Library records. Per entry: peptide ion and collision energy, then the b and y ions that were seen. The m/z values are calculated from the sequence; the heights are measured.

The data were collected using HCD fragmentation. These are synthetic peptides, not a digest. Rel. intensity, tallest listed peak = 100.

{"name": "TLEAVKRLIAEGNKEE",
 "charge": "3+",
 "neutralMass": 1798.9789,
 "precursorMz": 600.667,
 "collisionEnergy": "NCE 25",
 "peaks": [[215.14, 100, "b2"], [793.43, 93, "y14 2+"], [728.91, 37, "y13 2+"], [344.18, 26, "b3"], [762.45, 22, "b14 2+"], [643.86, 21, "y11 2+"], [512.83, 21, "b9 2+"], [148.06, 19, "y1"], [693.39, 16, "y12 2+"], [776.34, 14, "y7"], [277.10, 14, "y2"], [415.22, 12, "b4"], [576.26, 10, "y5"], [579.81, 9, "y10 2+"], [612.87, 7, "b11 2+"], [698.40, 7, "b13 2+"], [405.20, 6, "y3"], [548.35, 6, "b10 2+"], [456.29, 6, "b8 2+"], [826.97, 5, "b15 2+"], [705.30, 5, "y6"], [399.75, 5, "b7 2+"], [514.29, 4, "b5"], [849.97, 2, "y15 2+"], [519.24, 2, "y4"], [203.10, 2, "y3 2+"], [889.43, 1, "y8"], [641.38, 1, "b12 2+"], [388.67, 1, "y7 2+"], [1024.65, 1, "b9"], [445.22, 1, "y8 2+"]]}

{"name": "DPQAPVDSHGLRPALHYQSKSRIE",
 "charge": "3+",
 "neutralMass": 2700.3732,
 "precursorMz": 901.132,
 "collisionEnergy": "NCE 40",
 "peaks": [[990.03, 100, "y17 2+"], [341.15, 95, "b3"], [1145.61, 89, "y20 2+"], [213.09, 45, "b2"], [412.18, 39, "b4"], [1010.53, 32, "y8"], [877.99, 27, "y15 2+"], [946.52, 26, "y16 2+"], [1147.59, 23, "y9"], [1181.12, 22, "y21 2+"], [847.46, 20, "y7"], [719.40, 20, "y6"], [1428.76, 18, "y12"], [1047.55, 18, "y18 2+"], [504.28, 13, "y4"], [148.06, 12, "y1"], [632.37, 10, "y5"], [1097.08, 10, "y19 2+"], [417.25, 9, "y3"], [714.88, 8, "y12 2+"]]}

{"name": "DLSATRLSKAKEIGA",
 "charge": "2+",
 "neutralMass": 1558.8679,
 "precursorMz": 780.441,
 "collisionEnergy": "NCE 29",
 "peaks": [[707.41, 100, "b13 2+"], [650.86, 50, "b12 2+"], [735.92, 33, "b14 2+"], [586.34, 25, "b11 2+"], [722.93, 21, "y14 2+"], [1043.58, 10, "b10"], [1171.68, 9, "b11"], [972.55, 9, "b9"], [229.12, 9, "b2"], [517.30, 8, "y5"], [844.45, 7, "b8"], [666.39, 6, "y13 2+"], [522.30, 6, "b10 2+"], [588.34, 5, "y6"], [757.42, 5, "b7"], [260.16, 4, "y3"], [644.34, 4, "b6"], [316.15, 4, "b3"], [147.08, 3, "y2"], [389.20, 3, "y4"], [1300.72, 3, "b12"], [622.87, 2, "y12 2+"], [1173.69, 1, "y11"], [587.35, 1, "y11 2+"], [486.78, 1, "b9 2+"]]}

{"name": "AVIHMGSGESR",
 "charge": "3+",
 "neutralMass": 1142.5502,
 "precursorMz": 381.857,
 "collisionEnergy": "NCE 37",
 "peaks": [[723.31, 100, "y7"], [592.27, 82, "y6"], [262.15, 68, "y2"], [175.12, 27, "y1"], [430.69, 18, "y8 2+"], [448.22, 12, "y4"], [535.25, 9, "y5"], [171.11, 9, "b2"], [860.37, 8, "y8"], [391.19, 4, "y3"], [421.26, 2, "b4"]]}

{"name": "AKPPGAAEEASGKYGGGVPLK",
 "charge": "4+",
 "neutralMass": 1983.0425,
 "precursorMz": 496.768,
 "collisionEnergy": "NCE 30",
 "peaks": [[567.32, 100, "y12 2+"], [531.80, 89, "y11 2+"], [357.25, 76, "y3"], [631.84, 69, "y13 2+"], [595.64, 55, "y19 3+"], [790.45, 50, "y8"], [627.38, 41, "y7"], [200.14, 35, "b2"], [522.30, 33, "b6"], [593.34, 33, "b7"], [488.28, 31, "y10 2+"], [696.36, 25, "y14 2+"], [147.11, 23, "y1"], [722.38, 22, "b8"], [563.29, 16, "y18 3+"], [851.43, 11, "b9"], [451.27, 10, "b5"], [844.44, 10, "y18 2+"], [731.88, 9, "y15 2+"], [570.36, 9, "y6"], [459.77, 8, "y9 2+"], [679.34, 7, "b14 2+"], [260.20, 6, "y2"], [795.91, 6, "y17 2+"], [297.17, 5, "b7 2+"], [1062.59, 5, "y11"], [513.34, 5, "y5"], [975.56, 4, "y10"], [361.70, 4, "b8 2+"], [354.87, 4, "y11 3+"], [261.66, 4, "b6 2+"], [918.54, 3, "y9"], [395.73, 3, "y8 2+"], [456.32, 3, "y4"], [179.13, 3, "y3 2+"], [764.87, 2, "b17 2+"], [638.34, 1, "y20 3+"], [285.68, 1, "y6 2+"]]}

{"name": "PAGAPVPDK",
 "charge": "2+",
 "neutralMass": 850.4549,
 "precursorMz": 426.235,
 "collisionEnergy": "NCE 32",
 "peaks": [[359.19, 100, "y3"], [754.41, 30, "y8"], [297.16, 28, "b4"], [226.12, 26, "b3"], [683.37, 22, "y7"], [555.31, 20, "y5"], [169.10, 18, "b2"], [147.11, 14, "y1"], [262.14, 11, "y2"], [394.21, 9, "b5"], [493.28, 8, "b6"], [626.35, 3, "y6"], [458.26, 2, "y4"], [278.16, 1, "y5 2+"], [590.33, 1, "b7"]]}

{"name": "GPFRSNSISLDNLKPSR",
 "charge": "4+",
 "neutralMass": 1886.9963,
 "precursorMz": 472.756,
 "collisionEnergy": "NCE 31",
 "peaks": [[515.29, 100, "y9 2+"], [359.20, 52, "y3"], [578.65, 29, "y15 3+"], [746.36, 25, "b7"], [487.30, 25, "y4"], [415.23, 22, "y7 2+"], [829.45, 19, "y7"], [471.77, 12, "y8 2+"], [357.72, 11, "y6 2+"], [714.43, 10, "y6"], [571.83, 10, "y10 2+"], [600.38, 9, "y5"], [175.12, 8, "y1"], [615.35, 7, "y11 2+"], [155.08, 7, "b2"], [659.33, 7, "b6"], [1029.57, 4, "y9"], [529.63, 4, "y14 3+"], [373.68, 4, "b7 2+"], [458.25, 4, "b4"], [545.28, 2, "b5"], [942.54, 2, "y8"], [473.74, 2, "b9 2+"], [946.47, 1, "b9"], [715.88, 1, "y13 2+"], [229.63, 1, "b4 2+"]]}

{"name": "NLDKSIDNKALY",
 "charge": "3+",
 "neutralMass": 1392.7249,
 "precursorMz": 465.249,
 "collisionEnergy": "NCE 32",
 "peaks": [[182.08, 100, "y1"], [723.37, 17, "y6"], [295.17, 17, "y2"], [608.34, 17, "y5"], [558.29, 13, "b5"], [583.81, 13, "y10 2+"], [228.13, 12, "b2"], [494.30, 11, "y4"], [526.29, 10, "y9 2+"], [923.48, 8, "y8"], [471.26, 8, "b4"], [550.29, 5, "b10 2+"], [343.16, 4, "b3"], [836.45, 4, "y7"], [786.40, 3, "b7"], [304.67, 2, "y5 2+"], [640.35, 2, "y11 2+"], [462.25, 2, "y8 2+"], [671.37, 1, "b6"], [366.20, 1, "y3"], [362.19, 1, "y6 2+"]]}

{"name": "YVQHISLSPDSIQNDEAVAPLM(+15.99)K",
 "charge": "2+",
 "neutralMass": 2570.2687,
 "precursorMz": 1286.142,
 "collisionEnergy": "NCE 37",
 "peaks": [[504.29, 100, "y4"], [528.26, 84, "b4"], [641.34, 59, "b5"], [294.15, 56, "y2"], [391.20, 35, "b3"], [575.32, 33, "y5"], [728.37, 25, "b6"], [928.49, 19, "b8"], [841.46, 16, "b7"], [263.14, 15, "b2"], [1340.68, 8, "b12"], [407.23, 8, "y3"], [745.43, 6, "y7"], [674.39, 6, "y6"], [147.11, 4, "y1"]]}

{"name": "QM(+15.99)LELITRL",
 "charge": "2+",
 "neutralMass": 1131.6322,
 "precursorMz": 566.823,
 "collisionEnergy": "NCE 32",
 "peaks": [[857.55, 100, "y7"], [615.42, 92, "y5"], [744.46, 84, "y6"], [502.33, 66, "y4"], [389.25, 44, "y3"], [501.28, 27, "b8 2+"], [276.10, 15, "b2"], [288.20, 7, "y2"], [1004.58, 5, "y8"], [389.19, 3, "b3"], [132.10, 3, "y1"], [518.23, 1, "b4"]]}

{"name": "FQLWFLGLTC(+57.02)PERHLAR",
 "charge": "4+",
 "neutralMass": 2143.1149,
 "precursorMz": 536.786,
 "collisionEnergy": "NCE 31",
 "peaks": [[655.34, 100, "y11 2+"], [570.29, 33, "y9 2+"], [711.89, 29, "y12 2+"], [785.42, 17, "y13 2+"], [276.13, 13, "b2"], [626.83, 13, "y10 2+"], [722.37, 11, "b5"], [519.77, 10, "y8 2+"], [389.22, 9, "b3"], [439.75, 8, "y7 2+"], [175.12, 6, "y1"], [575.30, 3, "b4"], [878.46, 3, "y14 2+"], [437.23, 1, "y11 3+"], [346.85, 1, "y8 3+"]]}

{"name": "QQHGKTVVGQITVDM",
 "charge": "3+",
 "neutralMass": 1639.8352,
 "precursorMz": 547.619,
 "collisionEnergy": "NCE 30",
 "peaks": [[150.06, 100, "y1"], [265.09, 89, "y2"], [532.29, 22, "b10 2+"], [588.83, 15, "b11 2+"], [779.42, 12, "b7"], [468.26, 11, "b9 2+"], [878.48, 8, "b8"], [1063.56, 7, "b10"], [439.75, 7, "b8 2+"], [394.18, 6, "b3"], [746.40, 6, "b14 2+"], [639.35, 5, "b12 2+"], [257.12, 5, "b2"], [364.15, 3, "y3"]]}

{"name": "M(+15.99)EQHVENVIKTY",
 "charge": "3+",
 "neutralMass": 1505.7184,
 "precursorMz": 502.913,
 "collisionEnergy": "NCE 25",
 "peaks": [[524.31, 100, "y4"], [283.13, 48, "y2"], [411.22, 48, "y3"], [442.68, 45, "b7 2+"], [385.66, 43, "b6 2+"], [737.42, 43, "y6"], [182.08, 39, "y1"], [884.36, 37, "b7"], [542.20, 29, "b4"], [866.46, 23, "y7"], [680.35, 21, "y11 2+"], [623.38, 19, "y5"], [641.27, 17, "b5"], [1096.51, 16, "b9"], [770.31, 15, "b6"], [983.43, 15, "b8"], [277.09, 14, "b2"], [492.22, 13, "b8 2+"], [321.14, 12, "b5 2+"], [615.83, 11, "y10 2+"], [271.61, 10, "b4 2+"], [369.21, 9, "y6 2+"], [663.33, 9, "b11 2+"], [312.19, 8, "y5 2+"]]}

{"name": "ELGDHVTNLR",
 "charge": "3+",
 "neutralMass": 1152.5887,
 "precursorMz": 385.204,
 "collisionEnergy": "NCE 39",
 "peaks": [[503.29, 100, "y4"], [602.36, 81, "y5"], [175.12, 48, "y1"], [370.21, 19, "y6 2+"], [402.25, 16, "y3"], [288.20, 14, "y2"], [739.42, 7, "y6"], [456.24, 4, "y8 2+"], [427.73, 1, "y7 2+"]]}